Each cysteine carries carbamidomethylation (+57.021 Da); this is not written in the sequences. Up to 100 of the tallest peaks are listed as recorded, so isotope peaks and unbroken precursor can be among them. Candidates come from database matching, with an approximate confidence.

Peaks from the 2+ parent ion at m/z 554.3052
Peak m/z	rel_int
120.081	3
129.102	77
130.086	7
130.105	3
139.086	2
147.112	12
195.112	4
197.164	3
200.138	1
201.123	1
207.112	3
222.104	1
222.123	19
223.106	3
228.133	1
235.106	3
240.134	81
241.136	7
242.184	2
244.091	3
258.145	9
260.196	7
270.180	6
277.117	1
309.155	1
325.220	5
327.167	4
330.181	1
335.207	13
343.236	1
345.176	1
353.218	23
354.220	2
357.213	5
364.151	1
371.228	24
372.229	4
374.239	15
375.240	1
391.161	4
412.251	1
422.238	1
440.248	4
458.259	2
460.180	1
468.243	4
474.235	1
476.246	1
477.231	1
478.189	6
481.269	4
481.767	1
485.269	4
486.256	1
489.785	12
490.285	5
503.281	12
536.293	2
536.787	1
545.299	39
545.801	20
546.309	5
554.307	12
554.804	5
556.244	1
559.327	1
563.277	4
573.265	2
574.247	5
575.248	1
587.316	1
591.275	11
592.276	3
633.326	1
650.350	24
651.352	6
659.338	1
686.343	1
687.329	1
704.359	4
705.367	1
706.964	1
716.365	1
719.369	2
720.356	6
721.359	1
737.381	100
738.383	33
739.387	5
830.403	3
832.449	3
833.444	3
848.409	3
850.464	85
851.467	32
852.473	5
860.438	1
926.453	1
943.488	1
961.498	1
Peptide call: EKISFENLK - 99%
Mods: none
Monoisotopic mass: 1106.5972 Da
Precursor error: -1.2 ppm
Explained intensity: 86%
Protein: Cullin-5 (CUL5, Q93034)
Taxon: Homo sapiens
Order taken from the database: none
Annotation:
120.081	imm. F
129.102	y1-H2O
130.086	y1-NH3
130.105	y1-H2O iso1
147.112	y1
200.138	NL-CO internal
201.123	IS internal
207.112	SF-CO internal
228.133	NL internal
235.106	SF internal
240.134	b2-H2O
241.136	b2-H2O iso1
242.184	y2-H2O
244.091	EN internal
258.145	b2
260.196	y2
277.117	FE internal
343.236	a3
353.218	b3-H2O
354.220	b3-H2O iso1
357.213	y3-NH3
364.151	SFE internal
371.228	b3
372.229	b3 iso1
374.239	y3
375.240	y3 iso1
391.161	FEN internal
440.248	b4-H2O
458.259	b4
477.231	ISFE internal
478.189	SFEN internal
481.269	y8-NH3++
481.767	y8-NH3++ iso1
485.269	y4-H2O
486.256	y4-NH3
489.785	y8++
490.285	y8++ iso1
503.281	y4
545.299	p-H2O++
545.801	p-H2O++ iso1
554.307	p++
554.804	p++ iso1
587.316	b5-H2O
633.326	y5-NH3
650.350	y5
651.352	y5 iso1
716.365	b6-H2O
719.369	y6-H2O
720.356	y6-NH3
721.359	y6-NH3 iso1
737.381	y6
738.383	y6 iso1
739.387	y6 iso2
830.403	b7-H2O
832.449	y7-H2O
848.409	b7
850.464	y7
851.467	y7 iso1
852.473	y7 iso2
943.488	b8-H2O
961.498	b8

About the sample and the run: The sample material stems from Homo sapiens. The proteins underwent trypsin digestion. Fragment ions were generated by HCD.